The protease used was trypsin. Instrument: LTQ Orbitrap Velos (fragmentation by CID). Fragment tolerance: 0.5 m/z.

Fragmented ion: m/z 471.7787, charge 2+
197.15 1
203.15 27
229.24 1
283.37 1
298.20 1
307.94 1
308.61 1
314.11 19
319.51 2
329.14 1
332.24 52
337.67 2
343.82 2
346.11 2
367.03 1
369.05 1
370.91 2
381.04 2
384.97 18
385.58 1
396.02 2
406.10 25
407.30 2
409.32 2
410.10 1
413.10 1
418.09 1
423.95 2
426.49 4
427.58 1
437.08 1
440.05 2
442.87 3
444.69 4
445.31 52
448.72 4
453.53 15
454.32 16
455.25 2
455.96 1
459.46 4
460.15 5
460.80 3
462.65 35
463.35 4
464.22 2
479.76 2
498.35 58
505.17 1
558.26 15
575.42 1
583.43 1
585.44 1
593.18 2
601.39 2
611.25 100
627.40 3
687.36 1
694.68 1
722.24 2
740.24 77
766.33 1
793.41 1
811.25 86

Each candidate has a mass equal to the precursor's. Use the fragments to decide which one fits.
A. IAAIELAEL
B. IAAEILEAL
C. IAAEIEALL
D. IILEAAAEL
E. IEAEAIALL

Select B (IAAEILEAL).

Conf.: high
Peak annotations: y(2) (203.15) | y(3) (332.24) | y(4) (445.31) | y(5) (558.26) | b(4) (384.97) | b(5) (498.35) | b(6) (611.25) | b(7) (740.24) | b(8) (811.25) | y(3)-H2O (314.11) | b(7)-H2O (722.24) | prec-H2O++ (462.65)